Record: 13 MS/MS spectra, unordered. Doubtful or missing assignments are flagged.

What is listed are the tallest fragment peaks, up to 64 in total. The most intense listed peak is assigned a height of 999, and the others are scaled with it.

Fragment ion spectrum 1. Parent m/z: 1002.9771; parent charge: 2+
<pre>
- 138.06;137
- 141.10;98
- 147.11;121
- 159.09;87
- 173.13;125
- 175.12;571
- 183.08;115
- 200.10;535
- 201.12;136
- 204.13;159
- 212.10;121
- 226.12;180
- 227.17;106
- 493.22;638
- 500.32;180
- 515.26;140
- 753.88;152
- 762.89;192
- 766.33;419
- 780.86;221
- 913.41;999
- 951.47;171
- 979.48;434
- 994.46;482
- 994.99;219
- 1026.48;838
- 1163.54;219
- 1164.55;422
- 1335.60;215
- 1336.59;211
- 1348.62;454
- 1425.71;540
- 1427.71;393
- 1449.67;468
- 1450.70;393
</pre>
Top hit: AQLDQTGQHLFC(pam)VC(cam)GTR, probability 75%
Ion assignments:
- 913.41: y7
- 1026.48: y8
- 493.22: y4
- 175.12: y1
- 200.10: b2
- 994.46: precursor-NH3++
- 1449.67: y12
- 1348.62: y11
- 979.48: b9
- 766.33: y6
- 780.86: y13-NH3++
- 1163.54: y9
- 951.47: a9
- 183.08: b2-NH3

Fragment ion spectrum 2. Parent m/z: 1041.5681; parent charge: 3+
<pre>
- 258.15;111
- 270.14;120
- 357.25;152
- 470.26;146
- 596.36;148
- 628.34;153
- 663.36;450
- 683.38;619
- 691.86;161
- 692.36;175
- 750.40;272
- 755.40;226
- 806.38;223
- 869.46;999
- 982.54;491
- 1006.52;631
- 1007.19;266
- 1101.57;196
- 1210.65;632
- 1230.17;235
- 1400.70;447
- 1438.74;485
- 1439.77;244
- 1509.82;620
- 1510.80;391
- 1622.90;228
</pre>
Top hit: GQLNIHPGPGGSLTAVLADIEVIWSHAIQK selected as M+1, probability 90%
Mods: none
Matched intensity: 61%
Cleavages seen: 8 of 29
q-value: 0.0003
Species: Homo sapiens
Ion assignments:
- 869.46: y7
- 1210.65: y10
- 1509.82: y13
- 683.38: y6
- 982.54: y8
- 663.36: b6
- 750.40: b16++
- 1230.17: y24++
- 1622.90: y14
- 755.40: y13++
- 692.36: b15-NH3++
- 691.86: b15-H2O++
- 596.36: y5
- 258.15: y2-NH3

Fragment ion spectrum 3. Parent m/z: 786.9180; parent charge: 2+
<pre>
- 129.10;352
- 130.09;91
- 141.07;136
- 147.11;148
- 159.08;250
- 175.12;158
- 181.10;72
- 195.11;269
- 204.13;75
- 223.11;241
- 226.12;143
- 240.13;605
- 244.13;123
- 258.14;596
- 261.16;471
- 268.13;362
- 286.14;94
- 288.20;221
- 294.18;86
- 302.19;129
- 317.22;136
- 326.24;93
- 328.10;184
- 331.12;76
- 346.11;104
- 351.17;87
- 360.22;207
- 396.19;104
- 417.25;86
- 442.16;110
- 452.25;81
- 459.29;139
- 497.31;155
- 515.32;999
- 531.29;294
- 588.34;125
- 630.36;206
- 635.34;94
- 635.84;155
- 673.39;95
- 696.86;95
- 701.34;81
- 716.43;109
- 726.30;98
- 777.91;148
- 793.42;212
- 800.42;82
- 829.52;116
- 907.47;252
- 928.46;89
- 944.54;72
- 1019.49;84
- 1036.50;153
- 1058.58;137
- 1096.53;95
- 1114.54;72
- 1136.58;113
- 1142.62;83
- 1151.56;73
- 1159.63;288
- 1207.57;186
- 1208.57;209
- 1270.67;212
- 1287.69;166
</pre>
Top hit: E(cam)VQTNDLKEVVNK, probability 40%; alternatively (cam)-EVQTNDLKEVVNK, probability 20%
These differ only in where the modification sits.
Ion assignments under the best match:
- 258.14: a2
- 261.16: y2
- 268.13: b2-H2O
- 129.10: y1-H2O
- 1159.63: y10
- 159.08: a1
- 1270.67: y11-NH3
- 360.22: y3
- 1287.69: y11
- 635.84: y11-NH3++
- 777.91: precursor-H2O++
- 147.11: y1
- 459.29: y4
- 1058.58: y9
- 588.34: y5
- 244.13: y2-NH3
- 829.52: y7
- 716.43: y6
- 396.19: b3-H2O
- 726.30: b6-H2O
- 1096.53: b9-H2O
- 286.14: b2
- 635.34: y11-H2O++
- 130.09: y1-NH3
- 1142.62: y10-NH3
- 331.12: int(TND)
- 1114.54: b9
- 944.54: y8

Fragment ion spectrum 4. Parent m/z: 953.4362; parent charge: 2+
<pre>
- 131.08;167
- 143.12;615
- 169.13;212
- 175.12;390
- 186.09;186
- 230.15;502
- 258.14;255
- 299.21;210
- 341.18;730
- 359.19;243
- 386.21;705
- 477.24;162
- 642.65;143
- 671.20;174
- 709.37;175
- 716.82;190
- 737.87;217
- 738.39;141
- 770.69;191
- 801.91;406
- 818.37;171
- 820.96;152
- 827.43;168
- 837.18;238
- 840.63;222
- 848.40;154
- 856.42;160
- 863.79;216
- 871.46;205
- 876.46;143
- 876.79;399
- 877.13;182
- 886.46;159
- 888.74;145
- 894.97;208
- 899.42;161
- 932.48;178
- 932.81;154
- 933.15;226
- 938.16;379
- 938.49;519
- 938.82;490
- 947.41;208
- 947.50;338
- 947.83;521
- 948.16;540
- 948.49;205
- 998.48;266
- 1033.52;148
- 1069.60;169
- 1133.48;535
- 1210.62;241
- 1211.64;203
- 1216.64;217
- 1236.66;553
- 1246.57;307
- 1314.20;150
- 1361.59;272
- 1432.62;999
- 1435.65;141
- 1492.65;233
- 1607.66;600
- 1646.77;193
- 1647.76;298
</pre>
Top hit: IK(cam)DMDLWEQQEEER, probability 50%; alternatively (cam)-IKDMDLWEQQEEER, probability 20%
These differ only in where the modification sits.
Ion assignments under the best match:
- 1607.66: y12
- 1133.48: y8
- 175.12: y1
- 1246.57: y9
- 1361.59: y10
- 1492.65: y11
- 299.21: b2
- 947.41: y7
- 818.37: y6

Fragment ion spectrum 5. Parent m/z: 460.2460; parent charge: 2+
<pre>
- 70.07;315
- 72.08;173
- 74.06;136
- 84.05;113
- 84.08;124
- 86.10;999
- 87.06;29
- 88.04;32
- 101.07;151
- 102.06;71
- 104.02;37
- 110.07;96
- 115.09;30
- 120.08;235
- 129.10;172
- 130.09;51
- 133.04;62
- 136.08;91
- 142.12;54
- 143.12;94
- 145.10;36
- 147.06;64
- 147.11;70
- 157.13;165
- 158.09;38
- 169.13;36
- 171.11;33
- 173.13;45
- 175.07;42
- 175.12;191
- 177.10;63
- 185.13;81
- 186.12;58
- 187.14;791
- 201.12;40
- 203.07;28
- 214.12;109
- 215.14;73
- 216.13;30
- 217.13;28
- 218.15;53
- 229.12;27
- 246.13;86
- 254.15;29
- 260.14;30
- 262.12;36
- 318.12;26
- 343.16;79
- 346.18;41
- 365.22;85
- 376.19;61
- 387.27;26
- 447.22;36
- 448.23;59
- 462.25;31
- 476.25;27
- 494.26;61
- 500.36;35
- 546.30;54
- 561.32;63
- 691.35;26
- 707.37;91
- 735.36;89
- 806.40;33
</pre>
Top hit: LAC(pam)LLC(cam)R, probability 75%
Ion assignments:
- 86.10: L/I immonium
- 175.12: y1
- 157.13: a2
- 735.36: y5
- 185.13: b2
- 561.32: y4
- 133.04: C(cam) immonium
- 448.23: y3
- 158.09: y1-NH3
- 806.40: y6
- 318.12: y2-NH3

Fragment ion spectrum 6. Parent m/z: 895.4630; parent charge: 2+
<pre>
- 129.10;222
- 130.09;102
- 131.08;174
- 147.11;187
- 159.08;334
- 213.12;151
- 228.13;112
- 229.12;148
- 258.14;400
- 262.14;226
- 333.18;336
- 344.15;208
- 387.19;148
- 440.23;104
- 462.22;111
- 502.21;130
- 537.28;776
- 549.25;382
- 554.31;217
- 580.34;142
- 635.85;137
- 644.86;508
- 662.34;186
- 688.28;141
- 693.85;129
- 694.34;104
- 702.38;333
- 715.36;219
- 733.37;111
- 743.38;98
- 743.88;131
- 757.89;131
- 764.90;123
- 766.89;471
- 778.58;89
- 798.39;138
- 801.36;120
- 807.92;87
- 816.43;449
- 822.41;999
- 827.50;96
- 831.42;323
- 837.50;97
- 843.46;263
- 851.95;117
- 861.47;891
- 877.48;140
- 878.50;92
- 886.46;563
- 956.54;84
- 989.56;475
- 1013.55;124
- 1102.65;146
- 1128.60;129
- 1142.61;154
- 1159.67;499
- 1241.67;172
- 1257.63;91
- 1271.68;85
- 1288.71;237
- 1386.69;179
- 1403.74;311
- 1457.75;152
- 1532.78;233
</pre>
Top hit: SAVEDEGLKGK(me)ISEADK, probability 90%
Mods: methylation on K11
Matched intensity: 75%
Cleavages seen: 15 of 16
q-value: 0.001
Species: Homo sapiens
Ion assignments:
- 822.41: b16++
- 861.47: y8
- 886.46: precursor-H2O++
- 644.86: y12++
- 1159.67: y11
- 989.56: y9
- 766.89: y14++
- 816.43: y15++
- 258.14: b3
- 549.25: y5
- 333.18: y3
- 159.08: b2
- 702.38: y13++
- 1403.74: y13
- 843.46: y8-H2O
- 1288.71: y12
- 1532.78: y14
- 262.14: y2
- 129.10: y1-H2O
- 344.15: int(VED)
- 147.11: y1
- 662.34: y6
- 131.08: a2
- 1241.67: b12
- 1457.75: b14
- 229.12: int(VE)
- 387.19: b4
- 1102.65: y10
- 580.34: y11++
- 688.28: b7
- 635.85: y12-H2O++
- 757.89: y14-H2O++
- 502.21: b5
- 1128.60: b11
- 764.90: b15++
- 801.36: b8
- 851.95: y16++
- 462.22: y4
- 130.09: y1-NH3
- 807.92: y15-NH3++
- 1271.68: y12-NH3

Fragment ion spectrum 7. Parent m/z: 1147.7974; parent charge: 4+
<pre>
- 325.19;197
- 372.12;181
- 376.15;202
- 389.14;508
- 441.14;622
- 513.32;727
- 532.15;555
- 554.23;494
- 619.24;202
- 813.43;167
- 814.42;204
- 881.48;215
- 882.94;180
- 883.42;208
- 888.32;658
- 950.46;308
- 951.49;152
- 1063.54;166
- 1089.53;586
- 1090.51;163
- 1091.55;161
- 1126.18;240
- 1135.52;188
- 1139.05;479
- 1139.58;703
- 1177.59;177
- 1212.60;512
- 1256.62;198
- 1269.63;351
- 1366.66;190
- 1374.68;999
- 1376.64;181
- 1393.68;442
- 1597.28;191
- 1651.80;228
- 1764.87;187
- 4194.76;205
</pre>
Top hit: C(cam)LDC(cam)IN(deam)ELM(ox)DILFANPNIFVGENILEESENLHNADQPLR selected as M+1, probability 50%; alternatively C(cam)LDC(cam)INELM(ox)DILFANPNIFVGENILEESENLHNADQPLR selected as M+2, probability 30%; alternatively C(cam)LDC(cam)INELM(ox)DILFAN(deam)PNIFVGENILEESENLHNADQPLR selected as M+1, probability 10%
The 1 Da shift has two readings: isotope or deamidation.
Ion assignments under the best match:
- 1374.68: y24++
- 513.32: y4
- 888.32: b7-H2O
- 1089.53: y19++
- 1212.60: y21++
- 389.14: b3
- 1139.05: y20++
- 1393.68: y12
- 376.15: int(LM(ox)D)
- 325.19: int(PNI)
- 1597.28: y28++
- 1764.87: y15
- 1376.64: y12-NH3
- 882.94: y15++
- 1177.59: y10
- 813.43: y7

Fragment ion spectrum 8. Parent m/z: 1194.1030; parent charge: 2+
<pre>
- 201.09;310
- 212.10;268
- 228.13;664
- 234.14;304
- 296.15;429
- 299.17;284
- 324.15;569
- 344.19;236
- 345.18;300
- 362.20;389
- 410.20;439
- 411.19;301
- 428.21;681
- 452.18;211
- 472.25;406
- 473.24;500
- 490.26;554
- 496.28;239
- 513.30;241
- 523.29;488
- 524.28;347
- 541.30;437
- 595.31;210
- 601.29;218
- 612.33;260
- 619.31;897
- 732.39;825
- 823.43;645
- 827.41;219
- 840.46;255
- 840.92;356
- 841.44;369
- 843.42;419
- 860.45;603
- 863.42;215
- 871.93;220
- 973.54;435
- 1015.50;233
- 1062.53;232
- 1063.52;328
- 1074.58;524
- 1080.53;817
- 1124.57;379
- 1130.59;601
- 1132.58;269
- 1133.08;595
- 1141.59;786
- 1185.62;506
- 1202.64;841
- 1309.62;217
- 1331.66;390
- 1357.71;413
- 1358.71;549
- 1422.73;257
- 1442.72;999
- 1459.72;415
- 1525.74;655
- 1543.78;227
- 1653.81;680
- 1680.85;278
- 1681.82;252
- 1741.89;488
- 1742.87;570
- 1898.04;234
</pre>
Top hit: unidentified

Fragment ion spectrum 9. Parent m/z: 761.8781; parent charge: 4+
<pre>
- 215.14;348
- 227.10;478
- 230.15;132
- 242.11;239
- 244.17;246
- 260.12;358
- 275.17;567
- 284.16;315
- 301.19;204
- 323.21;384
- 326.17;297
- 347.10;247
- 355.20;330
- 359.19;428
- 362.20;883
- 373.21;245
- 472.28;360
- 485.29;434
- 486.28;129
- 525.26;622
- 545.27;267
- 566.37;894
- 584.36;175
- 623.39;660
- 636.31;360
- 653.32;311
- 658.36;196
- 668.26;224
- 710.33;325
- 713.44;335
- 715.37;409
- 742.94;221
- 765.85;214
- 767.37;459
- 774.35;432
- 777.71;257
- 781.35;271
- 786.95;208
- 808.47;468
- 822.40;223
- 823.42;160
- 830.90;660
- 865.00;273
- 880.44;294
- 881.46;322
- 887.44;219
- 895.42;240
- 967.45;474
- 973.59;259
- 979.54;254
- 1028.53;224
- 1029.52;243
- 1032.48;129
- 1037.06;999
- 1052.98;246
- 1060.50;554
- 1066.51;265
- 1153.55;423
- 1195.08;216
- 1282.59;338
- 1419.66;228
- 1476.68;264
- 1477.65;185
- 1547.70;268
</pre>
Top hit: no confident match

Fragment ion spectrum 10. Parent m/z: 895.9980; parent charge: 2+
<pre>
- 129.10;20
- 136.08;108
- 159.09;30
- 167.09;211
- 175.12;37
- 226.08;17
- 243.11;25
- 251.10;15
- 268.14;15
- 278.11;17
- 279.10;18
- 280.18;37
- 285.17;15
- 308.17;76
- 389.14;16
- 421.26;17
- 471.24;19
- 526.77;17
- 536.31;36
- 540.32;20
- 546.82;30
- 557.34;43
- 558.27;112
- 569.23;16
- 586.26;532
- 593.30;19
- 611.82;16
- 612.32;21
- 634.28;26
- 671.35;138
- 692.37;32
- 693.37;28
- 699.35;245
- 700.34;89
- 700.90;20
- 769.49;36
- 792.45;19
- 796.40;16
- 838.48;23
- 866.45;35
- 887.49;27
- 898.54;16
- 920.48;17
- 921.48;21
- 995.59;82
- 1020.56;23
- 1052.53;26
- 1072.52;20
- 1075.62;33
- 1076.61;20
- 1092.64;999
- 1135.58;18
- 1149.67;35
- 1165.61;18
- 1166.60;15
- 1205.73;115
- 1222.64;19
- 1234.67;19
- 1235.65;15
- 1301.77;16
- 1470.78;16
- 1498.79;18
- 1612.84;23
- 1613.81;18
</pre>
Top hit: DYLH(cam)LPPEIVPATLR, probability 75%
Ion assignments:
- 1092.64: y10
- 586.26: b4
- 699.35: b5
- 671.35: a5
- 1205.73: y11
- 558.27: a4
- 136.08: Y immonium
- 995.59: y9
- 308.17: int(LH(cam))
- 557.34: y5
- 280.18: int(LH(cam)-CO)
- 175.12: y1
- 769.49: y7
- 536.31: int(PPEIV)
- 1075.62: y10-NH3
- 546.82: y10++
- 887.49: precursor-NH3++
- 838.48: y14++
- 540.32: y5-NH3
- 471.24: int(YLH(cam))
- 279.10: b2
- 1135.58: b9
- 421.26: int(LH(cam)L)
- 796.40: b6
- 898.54: y8
- 251.10: a2

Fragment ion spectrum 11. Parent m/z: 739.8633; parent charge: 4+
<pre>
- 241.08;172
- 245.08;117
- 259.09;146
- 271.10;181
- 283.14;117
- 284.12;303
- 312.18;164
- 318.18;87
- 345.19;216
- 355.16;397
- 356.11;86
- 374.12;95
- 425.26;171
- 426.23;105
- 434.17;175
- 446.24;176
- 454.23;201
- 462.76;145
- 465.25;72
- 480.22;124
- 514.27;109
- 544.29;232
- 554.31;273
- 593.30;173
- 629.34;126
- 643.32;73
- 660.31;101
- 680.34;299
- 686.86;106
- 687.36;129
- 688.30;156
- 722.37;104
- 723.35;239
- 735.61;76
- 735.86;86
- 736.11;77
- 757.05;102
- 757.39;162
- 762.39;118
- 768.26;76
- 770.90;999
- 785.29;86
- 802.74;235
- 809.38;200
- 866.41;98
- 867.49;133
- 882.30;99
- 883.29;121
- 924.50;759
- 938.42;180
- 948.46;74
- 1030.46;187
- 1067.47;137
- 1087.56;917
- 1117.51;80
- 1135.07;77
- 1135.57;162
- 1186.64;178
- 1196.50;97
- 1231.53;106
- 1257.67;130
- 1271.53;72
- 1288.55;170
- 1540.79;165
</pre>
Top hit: NSSYVHGGLDSNGKPADAVYGQK(cam)EIHR, probability 70%
Ion assignments:
- 770.90: y13++
- 1087.56: y8
- 924.50: y7
- 355.16: int(PADA)
- 284.12: int(PAD)
- 554.31: y4
- 802.74: y22+++
- 544.29: y8++
- 454.23: int(PADAV)
- 1030.46: b10
- 271.10: b3-H2O
- 1186.64: y9
- 434.17: b4-H2O
- 425.26: y3
- 1288.55: b13
- 1540.79: y13
- 312.18: y2
- 757.39: y21+++ isotope
- 1135.57: y21++ isotope
- 688.30: b6
- 462.76: y7++
- 867.49: y6
- 1257.67: y10
- 687.36: y11++ isotope
- 629.34: y10++
- 762.39: y13-NH3++
- 514.27: y13+++
- 1231.53: b12
- 686.86: y11++
- 722.37: y12++
- 757.05: y21+++
- 660.31: a6
- 735.86: precursor-NH3++++ isotope
- 1117.51: b11
- 1135.07: y21++
- 736.11: precursor-NH3++++ 2nd isotope
- 735.61: precursor-NH3++++
- 1271.53: b13-NH3

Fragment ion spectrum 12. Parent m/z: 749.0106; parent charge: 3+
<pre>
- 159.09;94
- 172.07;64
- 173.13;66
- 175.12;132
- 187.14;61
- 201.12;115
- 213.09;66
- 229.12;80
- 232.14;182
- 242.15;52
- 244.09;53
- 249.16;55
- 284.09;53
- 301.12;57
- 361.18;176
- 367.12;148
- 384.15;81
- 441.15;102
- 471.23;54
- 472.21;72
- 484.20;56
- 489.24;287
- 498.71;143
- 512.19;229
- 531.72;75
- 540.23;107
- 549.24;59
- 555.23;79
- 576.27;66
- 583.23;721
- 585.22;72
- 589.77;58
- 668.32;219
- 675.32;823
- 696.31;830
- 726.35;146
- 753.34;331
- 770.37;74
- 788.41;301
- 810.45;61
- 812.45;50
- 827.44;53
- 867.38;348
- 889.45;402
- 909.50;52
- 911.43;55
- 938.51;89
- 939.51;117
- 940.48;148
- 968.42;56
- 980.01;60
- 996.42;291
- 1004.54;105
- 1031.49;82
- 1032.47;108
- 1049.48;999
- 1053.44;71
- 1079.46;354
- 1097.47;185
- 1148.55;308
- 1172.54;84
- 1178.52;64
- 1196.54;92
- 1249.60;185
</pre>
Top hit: HC(pam)EAAIGNETVC(cam)TLWQEGR, probability 35%; alternatively HC(pam)EAALGNETVC(cam)TLWQEGR, probability 35%
The I/L forms fit the peaks equally well.
Ion assignments under the best match:
- 1049.48: y8
- 696.31: b6
- 675.32: y5
- 583.23: b5
- 889.45: y7
- 1079.46: b10-H2O
- 867.38: b8
- 753.34: b7
- 1148.55: y9
- 788.41: y6
- 996.42: b9
- 489.24: y4
- 512.19: b4
- 668.32: a6
- 1097.47: b10
- 1249.60: y10
- 232.14: y2
- 361.18: y3
- 498.71: b9++
- 175.12: y1
- 201.12: int(TV)
- 540.23: b10-H2O++
- 441.15: b3
- 159.09: W immonium
- 1196.54: b11
- 555.23: a5
- 472.21: y4-NH3
- 173.13: int(TV-CO)
- 1178.52: b11-H2O
- 172.07: int(GN)
- 549.24: b10++
- 589.77: b11-H2O++
- 301.12: int(GNE)
- 968.42: a9
- 484.20: a4
- 471.23: y4-H2O
- 244.09: int(NE)
- 242.15: int(AIG)

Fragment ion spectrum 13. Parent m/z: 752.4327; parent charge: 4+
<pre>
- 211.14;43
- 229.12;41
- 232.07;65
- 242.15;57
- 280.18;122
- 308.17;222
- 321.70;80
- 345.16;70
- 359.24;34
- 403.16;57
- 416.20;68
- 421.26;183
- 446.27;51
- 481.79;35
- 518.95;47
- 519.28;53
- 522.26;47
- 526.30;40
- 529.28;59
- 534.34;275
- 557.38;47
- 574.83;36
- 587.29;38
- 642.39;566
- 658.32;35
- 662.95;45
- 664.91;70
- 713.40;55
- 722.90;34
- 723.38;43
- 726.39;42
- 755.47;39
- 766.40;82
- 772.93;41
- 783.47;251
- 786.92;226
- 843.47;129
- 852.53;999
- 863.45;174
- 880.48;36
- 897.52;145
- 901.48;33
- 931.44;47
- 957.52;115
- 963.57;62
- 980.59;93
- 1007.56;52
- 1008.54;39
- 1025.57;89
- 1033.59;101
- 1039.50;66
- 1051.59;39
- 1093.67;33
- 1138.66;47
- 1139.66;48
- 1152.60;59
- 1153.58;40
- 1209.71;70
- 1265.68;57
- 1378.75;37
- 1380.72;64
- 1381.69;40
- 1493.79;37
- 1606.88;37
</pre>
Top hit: H(cam)LILPEKYPPPTELLDLQPLPVSALR, probability 40%; alternatively (cam)-HLILPEKYPPPTELLDLQPLPVSALR, probability 30%
These differ only in where the modification sits.
Ion assignments under the best match:
- 852.53: y8
- 642.39: y6
- 534.34: b4
- 786.92: b13++
- 308.17: b2
- 421.26: b3
- 843.47: b14++
- 280.18: a2
- 957.52: b16++
- 1033.59: b8-H2O
- 980.59: y9
- 321.70: y6++
- 963.57: y9-NH3
- 242.15: int(LQ)
- 713.40: b12-H2O++
- 446.27: y4
- 522.26: int(PPPTE)
- 211.14: int(LP)
- 229.12: int(LD)
- 526.30: b8++
- 755.47: y7
- 1051.59: b8
- 574.83: b9++
- 481.79: y9-H2O++
- 359.24: y3
- 1093.67: y10

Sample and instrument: Species of origin: Homo sapiens. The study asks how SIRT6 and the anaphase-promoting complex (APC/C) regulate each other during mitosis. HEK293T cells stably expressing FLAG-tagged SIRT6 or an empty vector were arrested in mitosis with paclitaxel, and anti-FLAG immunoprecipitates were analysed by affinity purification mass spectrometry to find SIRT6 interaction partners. Recorded for this sample: strain: HEK293T; material: cells; treatment: paclitaxel (mitotic arrest); time: mitosis; medium: DMEM with 10% fetal bovine serum; extract: anti-FLAG immunoprecipitation, in-gel digest. Digestion of the proteins employed trypsin. Acquired on Q Exactive HF with HCD.